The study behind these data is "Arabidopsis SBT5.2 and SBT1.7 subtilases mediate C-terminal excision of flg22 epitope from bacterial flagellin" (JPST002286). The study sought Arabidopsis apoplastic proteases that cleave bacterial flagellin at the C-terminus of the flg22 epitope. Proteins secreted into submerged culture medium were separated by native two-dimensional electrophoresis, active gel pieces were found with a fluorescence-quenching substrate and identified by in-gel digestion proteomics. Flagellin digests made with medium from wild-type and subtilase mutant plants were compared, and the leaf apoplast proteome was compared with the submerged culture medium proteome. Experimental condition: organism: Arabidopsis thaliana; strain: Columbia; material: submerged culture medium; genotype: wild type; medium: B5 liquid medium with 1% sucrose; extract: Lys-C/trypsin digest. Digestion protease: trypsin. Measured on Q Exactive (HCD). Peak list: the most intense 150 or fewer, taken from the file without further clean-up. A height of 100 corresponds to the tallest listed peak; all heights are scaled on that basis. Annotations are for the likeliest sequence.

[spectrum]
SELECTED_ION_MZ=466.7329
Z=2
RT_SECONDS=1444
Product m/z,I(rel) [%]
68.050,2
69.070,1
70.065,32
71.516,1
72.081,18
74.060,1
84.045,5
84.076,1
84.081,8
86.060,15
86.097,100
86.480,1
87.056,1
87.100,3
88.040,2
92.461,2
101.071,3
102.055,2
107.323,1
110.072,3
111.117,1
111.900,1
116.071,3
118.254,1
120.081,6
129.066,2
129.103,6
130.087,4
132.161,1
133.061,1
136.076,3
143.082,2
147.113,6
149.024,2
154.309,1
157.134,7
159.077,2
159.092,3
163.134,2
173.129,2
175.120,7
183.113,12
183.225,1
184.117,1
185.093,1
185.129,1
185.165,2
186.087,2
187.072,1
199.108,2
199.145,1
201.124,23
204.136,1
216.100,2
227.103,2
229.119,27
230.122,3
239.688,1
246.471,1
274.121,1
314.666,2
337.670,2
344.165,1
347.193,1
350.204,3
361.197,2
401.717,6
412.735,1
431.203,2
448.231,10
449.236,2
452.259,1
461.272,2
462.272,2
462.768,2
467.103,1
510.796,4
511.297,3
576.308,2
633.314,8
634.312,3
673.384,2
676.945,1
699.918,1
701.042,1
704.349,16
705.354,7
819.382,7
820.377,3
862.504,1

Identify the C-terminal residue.
R, arginine.

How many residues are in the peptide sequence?
Peptide length = 8 residues.

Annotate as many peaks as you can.
175.120 y1 +R, 361.197 y2 +W, 448.231 y3 +S, 633.314 y5 +GQ, 704.349 y6 +A, 819.382 y7 +D, 229.119 b2 +LD, 431.203 y3-NH3, 344.165 y6-NH3++, 201.124 a2, 129.066 internal AG, 159.077 internal DA-CO, 186.087 internal GQ, 187.072 internal DA, 216.100 internal QS, 274.121 internal SW, 84.045 imm. Q-NH3, 86.097 imm. L/I, 88.040 imm. D, 101.071 imm. Q, 159.092 imm. W, 87.100 imm. L/I iso1, 230.122 b2 iso1, 449.236 y3 iso1, 634.312 y5 iso1, 705.354 y6 iso1

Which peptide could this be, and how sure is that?
LDAGQSWR
Est. probability: 0.99

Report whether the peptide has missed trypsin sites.
None present.

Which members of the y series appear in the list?
y1, y2, y3, y5, y6 and y7.

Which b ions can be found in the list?
b2.

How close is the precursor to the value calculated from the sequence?
m/z calculated: 466.7329. Resulting error: +0.1 ppm.